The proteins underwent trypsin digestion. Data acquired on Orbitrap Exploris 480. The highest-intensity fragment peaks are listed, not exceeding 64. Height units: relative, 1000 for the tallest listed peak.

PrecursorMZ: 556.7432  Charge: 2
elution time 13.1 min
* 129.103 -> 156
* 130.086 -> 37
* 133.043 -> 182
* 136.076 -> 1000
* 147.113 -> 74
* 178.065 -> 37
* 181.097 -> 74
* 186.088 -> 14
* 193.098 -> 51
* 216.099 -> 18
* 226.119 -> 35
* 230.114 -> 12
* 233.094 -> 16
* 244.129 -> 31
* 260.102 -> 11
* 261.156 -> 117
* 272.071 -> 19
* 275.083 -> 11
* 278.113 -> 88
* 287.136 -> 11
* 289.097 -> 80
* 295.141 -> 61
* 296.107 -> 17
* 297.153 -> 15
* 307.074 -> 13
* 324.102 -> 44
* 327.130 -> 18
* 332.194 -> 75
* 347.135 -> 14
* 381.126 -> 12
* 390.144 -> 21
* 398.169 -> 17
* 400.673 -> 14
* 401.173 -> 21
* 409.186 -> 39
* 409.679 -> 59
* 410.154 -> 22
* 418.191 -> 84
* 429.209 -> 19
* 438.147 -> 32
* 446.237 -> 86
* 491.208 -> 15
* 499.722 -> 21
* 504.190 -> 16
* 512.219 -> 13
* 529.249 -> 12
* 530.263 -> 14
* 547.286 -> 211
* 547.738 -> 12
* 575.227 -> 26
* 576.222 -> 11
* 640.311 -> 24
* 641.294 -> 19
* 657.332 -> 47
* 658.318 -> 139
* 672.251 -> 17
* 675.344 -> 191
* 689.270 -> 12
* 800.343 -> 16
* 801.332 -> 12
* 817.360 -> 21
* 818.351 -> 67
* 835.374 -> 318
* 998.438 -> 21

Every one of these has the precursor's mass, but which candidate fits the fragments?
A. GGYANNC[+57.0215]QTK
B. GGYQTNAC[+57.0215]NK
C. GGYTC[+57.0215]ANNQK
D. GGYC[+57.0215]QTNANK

Selected: D, GGYC[+57.0215]QTNANK.

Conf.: confident
Assigned peaks:
- 147.113: y1
- 261.156: y2
- 332.194: y3
- 446.237: y4
- 547.286: y5
- 675.344: y6
- 835.374: y7
- 418.191: y7²⁺
- 998.438: y8
- 499.722: y8²⁺
- 278.113: b3
- 438.147: b4
- 129.103: y1-H2O
- 130.086: y1-NH3
- 244.129: y2-NH3
- 429.209: y4-NH3
- 530.263: y5-NH3
- 657.332: y6-H2O
- 658.318: y6-NH3
- 817.360: y7-H2O
- 818.351: y7-NH3
- 409.186: y7-H2O²⁺
- 409.679: y7-NH3²⁺
- 491.208: y8-NH3²⁺
- 260.102: b3-H2O
- 410.154: a4
- 547.738: prec-H2O²⁺
- 186.088: int. NA
- 216.099: int. TN
- 230.114: int. QT
- 287.136: int. TNA
- 289.097: int. C[+57.0215]Q
- 296.107: int. YC[+57.0215]-CO
- 324.102: int. YC[+57.0215]
- 381.126: int. GYC[+57.0215]
- 390.144: int. C[+57.0215]QT
- 504.190: int. C[+57.0215]QTN
- 133.043: Imm-C(cam)
- 136.076: Imm-Y